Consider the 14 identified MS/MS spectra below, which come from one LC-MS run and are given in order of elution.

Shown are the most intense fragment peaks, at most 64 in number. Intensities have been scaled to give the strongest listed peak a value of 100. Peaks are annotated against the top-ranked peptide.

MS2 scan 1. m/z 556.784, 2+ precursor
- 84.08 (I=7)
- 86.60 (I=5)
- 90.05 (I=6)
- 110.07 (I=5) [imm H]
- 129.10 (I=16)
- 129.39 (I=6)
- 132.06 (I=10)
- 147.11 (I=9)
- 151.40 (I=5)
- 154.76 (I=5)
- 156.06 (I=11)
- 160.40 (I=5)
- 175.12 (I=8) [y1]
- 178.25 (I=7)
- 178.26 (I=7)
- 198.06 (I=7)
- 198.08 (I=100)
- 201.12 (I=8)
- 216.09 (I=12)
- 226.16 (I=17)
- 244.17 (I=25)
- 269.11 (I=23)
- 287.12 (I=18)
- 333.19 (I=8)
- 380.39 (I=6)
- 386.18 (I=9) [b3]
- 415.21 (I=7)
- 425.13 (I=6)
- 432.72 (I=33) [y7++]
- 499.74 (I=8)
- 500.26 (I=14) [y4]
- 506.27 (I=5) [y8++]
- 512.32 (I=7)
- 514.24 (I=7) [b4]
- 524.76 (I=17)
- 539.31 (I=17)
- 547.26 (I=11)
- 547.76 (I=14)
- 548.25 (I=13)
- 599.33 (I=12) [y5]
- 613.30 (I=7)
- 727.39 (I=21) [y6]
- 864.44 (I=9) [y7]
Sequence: TFHQVHSTR 99%
Measured neutral mass: 1111.553 Da

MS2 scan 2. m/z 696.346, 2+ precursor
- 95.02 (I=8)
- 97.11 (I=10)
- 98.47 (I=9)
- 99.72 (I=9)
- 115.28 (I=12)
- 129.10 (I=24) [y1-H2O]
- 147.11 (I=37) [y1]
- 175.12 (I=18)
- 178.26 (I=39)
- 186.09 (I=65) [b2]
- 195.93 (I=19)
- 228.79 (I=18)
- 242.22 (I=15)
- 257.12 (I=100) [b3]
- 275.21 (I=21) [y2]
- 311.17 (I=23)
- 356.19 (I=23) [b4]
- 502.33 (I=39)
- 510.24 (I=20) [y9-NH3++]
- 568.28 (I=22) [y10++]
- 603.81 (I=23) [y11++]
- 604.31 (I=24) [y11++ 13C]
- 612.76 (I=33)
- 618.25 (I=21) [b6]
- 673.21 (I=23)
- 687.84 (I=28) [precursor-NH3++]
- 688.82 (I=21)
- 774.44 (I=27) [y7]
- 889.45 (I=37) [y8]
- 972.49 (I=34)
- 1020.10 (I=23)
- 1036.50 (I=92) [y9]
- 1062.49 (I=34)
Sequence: ANAVM(ox)DGEVDVKK 99%
Measured neutral mass: 1390.677 Da

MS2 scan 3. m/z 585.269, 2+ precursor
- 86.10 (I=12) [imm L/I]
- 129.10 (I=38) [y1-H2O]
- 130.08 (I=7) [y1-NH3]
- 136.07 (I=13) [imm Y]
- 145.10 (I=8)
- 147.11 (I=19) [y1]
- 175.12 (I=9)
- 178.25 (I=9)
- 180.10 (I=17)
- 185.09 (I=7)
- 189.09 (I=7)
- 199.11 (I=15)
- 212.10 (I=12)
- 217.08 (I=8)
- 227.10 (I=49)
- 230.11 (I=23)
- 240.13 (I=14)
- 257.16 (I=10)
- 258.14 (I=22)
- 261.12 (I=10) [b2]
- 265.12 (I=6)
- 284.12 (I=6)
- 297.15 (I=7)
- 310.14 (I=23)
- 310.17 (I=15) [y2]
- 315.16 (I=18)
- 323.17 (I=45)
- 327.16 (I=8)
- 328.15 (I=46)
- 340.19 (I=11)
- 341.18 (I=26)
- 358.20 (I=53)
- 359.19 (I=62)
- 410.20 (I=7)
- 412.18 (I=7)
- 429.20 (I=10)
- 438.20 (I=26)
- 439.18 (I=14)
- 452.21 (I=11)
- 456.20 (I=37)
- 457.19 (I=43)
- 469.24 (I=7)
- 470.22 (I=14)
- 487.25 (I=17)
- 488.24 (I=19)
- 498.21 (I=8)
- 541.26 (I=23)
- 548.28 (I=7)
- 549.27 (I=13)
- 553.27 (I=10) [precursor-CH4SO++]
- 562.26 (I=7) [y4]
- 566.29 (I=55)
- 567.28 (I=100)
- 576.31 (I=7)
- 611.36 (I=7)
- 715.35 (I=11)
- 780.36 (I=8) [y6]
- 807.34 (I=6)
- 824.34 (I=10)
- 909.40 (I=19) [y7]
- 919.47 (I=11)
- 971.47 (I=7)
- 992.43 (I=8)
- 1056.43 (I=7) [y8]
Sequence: IM(ox)EFAHDYK 90%
Measured neutral mass: 1168.523 Da

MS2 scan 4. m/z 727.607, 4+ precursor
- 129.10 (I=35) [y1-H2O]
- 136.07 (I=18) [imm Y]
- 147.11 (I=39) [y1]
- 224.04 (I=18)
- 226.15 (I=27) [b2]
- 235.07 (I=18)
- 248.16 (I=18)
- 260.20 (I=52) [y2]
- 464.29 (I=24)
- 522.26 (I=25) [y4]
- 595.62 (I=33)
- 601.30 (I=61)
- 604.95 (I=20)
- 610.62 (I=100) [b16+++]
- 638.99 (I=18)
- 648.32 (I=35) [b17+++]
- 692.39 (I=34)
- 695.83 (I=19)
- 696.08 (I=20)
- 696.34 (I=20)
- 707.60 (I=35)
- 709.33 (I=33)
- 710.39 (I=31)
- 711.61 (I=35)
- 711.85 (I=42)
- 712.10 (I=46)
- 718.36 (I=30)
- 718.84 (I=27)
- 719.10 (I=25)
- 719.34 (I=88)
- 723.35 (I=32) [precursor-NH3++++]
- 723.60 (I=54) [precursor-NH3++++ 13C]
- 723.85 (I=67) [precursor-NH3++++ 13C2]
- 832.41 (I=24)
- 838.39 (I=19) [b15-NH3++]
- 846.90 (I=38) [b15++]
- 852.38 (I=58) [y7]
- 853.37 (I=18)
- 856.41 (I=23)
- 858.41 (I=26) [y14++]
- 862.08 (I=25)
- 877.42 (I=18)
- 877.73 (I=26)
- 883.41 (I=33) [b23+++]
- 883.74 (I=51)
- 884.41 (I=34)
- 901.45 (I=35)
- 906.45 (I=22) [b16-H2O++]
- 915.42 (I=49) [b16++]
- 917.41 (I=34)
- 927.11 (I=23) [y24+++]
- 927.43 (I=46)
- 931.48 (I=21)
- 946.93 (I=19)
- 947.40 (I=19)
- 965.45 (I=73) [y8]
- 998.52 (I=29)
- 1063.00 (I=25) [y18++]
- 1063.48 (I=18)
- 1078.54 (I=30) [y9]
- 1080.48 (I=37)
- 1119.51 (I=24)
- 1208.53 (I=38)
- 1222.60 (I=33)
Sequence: KPTNTLQGTNHAYHEHILNTDM(ox)DLK 90%
Measured neutral mass: 2906.399 Da

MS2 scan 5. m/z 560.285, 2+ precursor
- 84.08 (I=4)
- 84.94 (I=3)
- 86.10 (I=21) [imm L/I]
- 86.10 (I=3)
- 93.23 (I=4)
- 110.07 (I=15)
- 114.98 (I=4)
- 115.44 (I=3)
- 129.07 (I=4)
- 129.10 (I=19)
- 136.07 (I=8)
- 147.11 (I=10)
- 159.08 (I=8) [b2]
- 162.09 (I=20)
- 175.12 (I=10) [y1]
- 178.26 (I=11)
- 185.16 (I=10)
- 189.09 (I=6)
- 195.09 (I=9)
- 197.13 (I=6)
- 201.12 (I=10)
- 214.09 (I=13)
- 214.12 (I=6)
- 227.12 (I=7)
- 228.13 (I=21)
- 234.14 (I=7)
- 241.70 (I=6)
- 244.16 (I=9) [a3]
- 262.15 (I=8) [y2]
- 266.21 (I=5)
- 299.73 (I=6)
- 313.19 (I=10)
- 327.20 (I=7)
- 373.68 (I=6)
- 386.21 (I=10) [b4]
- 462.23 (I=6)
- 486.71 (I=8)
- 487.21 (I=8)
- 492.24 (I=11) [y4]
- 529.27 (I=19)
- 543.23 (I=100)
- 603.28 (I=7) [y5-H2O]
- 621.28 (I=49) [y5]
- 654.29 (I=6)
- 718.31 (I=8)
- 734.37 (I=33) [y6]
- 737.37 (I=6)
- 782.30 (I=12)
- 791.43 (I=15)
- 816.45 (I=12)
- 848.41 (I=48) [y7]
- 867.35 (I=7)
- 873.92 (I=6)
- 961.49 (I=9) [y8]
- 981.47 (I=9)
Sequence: SAINIETESR 99%
Measured neutral mass: 1118.555 Da

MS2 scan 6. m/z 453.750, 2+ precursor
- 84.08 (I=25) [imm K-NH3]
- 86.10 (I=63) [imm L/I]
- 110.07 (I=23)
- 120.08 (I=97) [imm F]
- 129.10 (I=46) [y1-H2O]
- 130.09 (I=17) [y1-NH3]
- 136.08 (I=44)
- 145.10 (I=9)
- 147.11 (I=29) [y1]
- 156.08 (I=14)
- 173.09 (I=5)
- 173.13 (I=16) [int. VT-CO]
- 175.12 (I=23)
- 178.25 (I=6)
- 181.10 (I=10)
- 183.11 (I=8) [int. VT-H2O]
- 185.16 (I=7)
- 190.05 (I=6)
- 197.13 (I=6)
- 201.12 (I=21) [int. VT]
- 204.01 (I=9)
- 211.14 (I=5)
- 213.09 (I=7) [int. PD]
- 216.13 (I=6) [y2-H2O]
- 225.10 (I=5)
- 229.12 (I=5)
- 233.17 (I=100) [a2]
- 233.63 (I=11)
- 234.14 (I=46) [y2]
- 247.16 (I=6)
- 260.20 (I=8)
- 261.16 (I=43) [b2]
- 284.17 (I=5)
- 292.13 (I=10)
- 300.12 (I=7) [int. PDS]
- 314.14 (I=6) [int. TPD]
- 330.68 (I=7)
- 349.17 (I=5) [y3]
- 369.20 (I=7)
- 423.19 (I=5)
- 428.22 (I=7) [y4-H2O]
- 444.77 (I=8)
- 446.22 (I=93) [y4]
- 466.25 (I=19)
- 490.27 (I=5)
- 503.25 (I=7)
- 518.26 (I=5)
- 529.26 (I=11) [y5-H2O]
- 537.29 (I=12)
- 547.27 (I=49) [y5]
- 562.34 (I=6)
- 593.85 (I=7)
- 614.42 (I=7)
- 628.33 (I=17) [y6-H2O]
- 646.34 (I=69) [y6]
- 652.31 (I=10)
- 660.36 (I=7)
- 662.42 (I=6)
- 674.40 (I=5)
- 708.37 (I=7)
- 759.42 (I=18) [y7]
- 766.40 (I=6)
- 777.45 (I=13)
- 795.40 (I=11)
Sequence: FLVTPDSK 99%
Measured neutral mass: 905.485 Da

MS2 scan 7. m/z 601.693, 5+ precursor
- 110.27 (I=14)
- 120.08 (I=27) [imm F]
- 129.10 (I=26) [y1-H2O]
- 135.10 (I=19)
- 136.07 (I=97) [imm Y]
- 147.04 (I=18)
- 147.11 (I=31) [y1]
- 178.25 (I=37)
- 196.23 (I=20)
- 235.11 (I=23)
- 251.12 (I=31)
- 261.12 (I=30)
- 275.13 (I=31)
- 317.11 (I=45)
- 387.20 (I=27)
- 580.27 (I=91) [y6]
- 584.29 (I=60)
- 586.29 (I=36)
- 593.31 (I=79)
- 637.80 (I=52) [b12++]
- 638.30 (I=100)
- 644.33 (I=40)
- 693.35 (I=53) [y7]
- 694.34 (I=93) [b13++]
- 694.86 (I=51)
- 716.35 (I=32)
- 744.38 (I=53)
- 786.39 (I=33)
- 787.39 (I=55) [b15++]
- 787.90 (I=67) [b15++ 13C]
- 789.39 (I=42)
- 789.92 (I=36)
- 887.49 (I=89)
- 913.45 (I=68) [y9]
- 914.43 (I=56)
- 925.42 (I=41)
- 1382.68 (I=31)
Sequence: KGDAIHHGHSYAIVSPGNSYGYLGGGFDK 90%
Measured neutral mass: 3003.429 Da

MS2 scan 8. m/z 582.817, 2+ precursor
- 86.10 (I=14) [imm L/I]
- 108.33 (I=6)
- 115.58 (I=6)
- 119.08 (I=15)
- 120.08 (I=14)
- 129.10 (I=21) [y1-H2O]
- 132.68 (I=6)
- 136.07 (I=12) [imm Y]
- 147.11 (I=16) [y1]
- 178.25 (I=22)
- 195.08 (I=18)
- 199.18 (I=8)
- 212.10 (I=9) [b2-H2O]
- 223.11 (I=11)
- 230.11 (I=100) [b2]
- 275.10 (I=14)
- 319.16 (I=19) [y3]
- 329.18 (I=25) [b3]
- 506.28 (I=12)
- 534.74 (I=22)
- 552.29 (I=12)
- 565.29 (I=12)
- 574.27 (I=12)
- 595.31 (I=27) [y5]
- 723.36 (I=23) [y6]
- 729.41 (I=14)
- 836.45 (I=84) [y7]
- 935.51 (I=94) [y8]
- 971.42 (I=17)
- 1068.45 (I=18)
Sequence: TQVLQYLGDK 99%
Measured neutral mass: 1163.619 Da

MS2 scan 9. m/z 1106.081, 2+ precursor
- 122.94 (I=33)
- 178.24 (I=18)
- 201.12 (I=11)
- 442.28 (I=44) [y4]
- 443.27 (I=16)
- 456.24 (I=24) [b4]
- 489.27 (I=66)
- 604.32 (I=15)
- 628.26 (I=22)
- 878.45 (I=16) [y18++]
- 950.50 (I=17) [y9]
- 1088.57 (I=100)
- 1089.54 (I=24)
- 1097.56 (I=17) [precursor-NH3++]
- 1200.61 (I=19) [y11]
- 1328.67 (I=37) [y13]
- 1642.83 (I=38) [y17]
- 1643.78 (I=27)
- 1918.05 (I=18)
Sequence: LLNDIGGSIGAYSHSQGVPGIR 90%
Measured neutral mass: 2210.147 Da

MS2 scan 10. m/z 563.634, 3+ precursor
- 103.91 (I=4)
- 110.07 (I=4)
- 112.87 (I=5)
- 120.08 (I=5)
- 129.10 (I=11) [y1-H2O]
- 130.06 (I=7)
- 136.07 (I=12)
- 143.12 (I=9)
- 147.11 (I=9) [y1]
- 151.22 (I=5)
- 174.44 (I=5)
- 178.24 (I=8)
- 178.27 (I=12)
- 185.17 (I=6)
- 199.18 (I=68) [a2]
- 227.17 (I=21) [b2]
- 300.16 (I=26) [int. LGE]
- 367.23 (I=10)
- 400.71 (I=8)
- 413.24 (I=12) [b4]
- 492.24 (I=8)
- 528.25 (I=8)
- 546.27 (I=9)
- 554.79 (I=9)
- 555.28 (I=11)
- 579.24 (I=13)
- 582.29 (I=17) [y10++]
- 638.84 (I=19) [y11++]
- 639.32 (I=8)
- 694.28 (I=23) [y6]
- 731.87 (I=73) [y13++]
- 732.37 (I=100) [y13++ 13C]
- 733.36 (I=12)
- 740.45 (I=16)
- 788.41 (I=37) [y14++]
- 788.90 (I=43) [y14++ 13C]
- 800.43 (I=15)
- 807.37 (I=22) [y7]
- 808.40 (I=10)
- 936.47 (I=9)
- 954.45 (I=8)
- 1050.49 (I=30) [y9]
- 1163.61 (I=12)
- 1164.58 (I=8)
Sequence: ILGEILDKIDSGC[+71.0371]NK 90%
Measured neutral mass: 1687.880 Da

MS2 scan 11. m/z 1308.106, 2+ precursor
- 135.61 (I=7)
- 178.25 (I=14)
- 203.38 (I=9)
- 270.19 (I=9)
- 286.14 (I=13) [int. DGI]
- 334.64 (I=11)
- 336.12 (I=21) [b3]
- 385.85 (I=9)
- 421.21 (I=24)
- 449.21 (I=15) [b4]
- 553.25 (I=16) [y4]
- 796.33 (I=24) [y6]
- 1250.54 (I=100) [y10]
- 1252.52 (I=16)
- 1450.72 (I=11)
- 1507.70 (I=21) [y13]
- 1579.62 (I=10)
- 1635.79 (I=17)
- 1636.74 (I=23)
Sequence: YDGIVLATM[+15.9949]GAGSLPEEVNETC[+71.0371]MK 90%
Measured neutral mass: 2614.197 Da

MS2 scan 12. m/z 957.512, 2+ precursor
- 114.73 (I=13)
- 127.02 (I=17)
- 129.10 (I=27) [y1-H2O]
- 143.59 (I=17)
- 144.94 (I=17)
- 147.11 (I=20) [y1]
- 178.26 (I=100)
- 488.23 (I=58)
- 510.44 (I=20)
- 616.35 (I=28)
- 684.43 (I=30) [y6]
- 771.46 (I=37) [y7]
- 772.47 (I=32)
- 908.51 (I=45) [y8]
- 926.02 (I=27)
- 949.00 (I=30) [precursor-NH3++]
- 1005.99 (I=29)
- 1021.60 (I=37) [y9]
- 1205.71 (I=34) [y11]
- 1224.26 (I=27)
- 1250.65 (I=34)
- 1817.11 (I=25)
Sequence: M(ox)TAQNFAIIHSPIDVLK 90%
Measured neutral mass: 1913.009 Da

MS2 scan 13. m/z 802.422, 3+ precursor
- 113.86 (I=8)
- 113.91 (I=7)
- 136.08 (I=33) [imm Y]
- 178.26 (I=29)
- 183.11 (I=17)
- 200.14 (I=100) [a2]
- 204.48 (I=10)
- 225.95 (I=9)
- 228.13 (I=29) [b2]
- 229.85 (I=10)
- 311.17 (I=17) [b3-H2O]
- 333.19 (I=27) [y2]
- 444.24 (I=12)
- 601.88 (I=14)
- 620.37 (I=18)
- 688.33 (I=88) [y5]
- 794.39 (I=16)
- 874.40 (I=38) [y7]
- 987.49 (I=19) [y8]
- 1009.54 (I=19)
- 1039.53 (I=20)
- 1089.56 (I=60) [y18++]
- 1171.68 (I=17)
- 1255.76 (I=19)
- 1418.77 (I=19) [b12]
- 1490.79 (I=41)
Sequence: NITLVRPQLYGYIADPEEWK 90%
Measured neutral mass: 2404.244 Da

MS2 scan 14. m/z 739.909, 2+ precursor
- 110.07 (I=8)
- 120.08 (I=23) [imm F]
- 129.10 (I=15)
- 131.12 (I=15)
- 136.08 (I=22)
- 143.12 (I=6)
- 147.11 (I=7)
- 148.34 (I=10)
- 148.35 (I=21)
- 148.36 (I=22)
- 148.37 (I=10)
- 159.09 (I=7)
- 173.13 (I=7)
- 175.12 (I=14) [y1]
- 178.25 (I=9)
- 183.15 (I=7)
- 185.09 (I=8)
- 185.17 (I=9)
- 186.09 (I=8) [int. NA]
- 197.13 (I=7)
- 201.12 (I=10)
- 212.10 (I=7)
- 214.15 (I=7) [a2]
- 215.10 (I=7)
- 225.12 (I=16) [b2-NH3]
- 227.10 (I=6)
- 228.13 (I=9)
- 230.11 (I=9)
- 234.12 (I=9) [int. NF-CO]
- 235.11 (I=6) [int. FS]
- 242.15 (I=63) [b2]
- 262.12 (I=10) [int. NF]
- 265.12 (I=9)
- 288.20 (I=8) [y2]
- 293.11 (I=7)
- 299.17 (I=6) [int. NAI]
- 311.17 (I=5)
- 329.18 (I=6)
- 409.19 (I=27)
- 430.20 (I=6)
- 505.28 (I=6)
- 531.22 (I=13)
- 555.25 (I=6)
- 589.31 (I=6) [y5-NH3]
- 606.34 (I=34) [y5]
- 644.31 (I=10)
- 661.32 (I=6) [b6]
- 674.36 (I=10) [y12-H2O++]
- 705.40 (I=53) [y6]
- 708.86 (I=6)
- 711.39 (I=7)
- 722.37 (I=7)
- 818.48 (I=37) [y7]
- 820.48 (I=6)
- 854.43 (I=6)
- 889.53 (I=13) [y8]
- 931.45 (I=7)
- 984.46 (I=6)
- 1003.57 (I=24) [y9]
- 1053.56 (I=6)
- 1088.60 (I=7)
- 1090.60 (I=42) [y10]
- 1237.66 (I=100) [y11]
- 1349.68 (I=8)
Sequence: IQFSNAIVGNFLR 99%
Measured neutral mass: 1477.803 Da

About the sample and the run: The protein sample was treated with trypsin for digestion. The experiment used HCD for fragmentation.